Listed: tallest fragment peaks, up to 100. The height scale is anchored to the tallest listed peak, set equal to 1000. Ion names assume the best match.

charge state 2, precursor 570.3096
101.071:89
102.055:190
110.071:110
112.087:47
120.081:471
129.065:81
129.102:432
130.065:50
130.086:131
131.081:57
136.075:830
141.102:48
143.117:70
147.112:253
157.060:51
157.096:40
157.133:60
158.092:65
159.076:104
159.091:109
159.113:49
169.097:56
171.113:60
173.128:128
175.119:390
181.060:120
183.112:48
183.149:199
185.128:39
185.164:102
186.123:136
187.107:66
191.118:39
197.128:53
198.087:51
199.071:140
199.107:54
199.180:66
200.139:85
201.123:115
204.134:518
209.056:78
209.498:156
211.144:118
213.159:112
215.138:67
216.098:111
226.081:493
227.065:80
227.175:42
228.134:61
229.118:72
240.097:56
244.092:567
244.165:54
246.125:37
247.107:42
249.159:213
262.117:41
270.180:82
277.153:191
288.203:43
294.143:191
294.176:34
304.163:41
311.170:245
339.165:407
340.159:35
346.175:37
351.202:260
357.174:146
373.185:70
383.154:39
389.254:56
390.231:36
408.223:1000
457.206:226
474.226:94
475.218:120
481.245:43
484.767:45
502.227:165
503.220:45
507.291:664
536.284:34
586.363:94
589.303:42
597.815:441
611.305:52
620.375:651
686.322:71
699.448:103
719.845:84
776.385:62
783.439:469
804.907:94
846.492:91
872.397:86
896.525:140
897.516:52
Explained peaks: 102.06 a1 | 120.08 imm(F) | 129.10 y1-H2O | 130.09 y1-NH3 | 136.08 imm(Y) | 147.11 y1 | 157.10 internal VG | 185.16 internal LV-CO | 186.12 y2-H2O | 187.11 y2-NH3 | 200.14 internal NL-CO | 204.13 y2 | 213.16 internal LV | 216.10 a2 | 226.08 b2-H2O | 227.07 b2-NH3 | 228.13 internal NL | 244.09 b2 | 249.16 internal LY-CO | 262.12 internal GFG | 270.18 internal LVG | 277.15 internal LY | 304.16 internal VGF | 339.17 b3-H2O | 351.20 y3 | 357.17 b3 | 408.22 y4 | 502.23 b4-H2O | 507.29 y5 | 620.38 y6 | 783.44 y7 | 896.53 y8
ID: ENLYLVGFGK (very strong, 99%)
PTMs: none | Error: +2.1 ppm | Source protein: Glycerate kinase (Glyctk, Q8QZY2) | Position in protein: 79-88 | Residues the ladder does not order: E1-N2

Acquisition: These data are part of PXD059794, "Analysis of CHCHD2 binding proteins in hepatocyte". The biological source of the sample is Mus musculus. Recorded for this sample: material: primary hepatocytes; genotype: overexpression of human CHCHD2 (adenovirus); extract: co-immunoprecipitation eluate. The protease here was trypsin. Instrument = Q Exactive HF.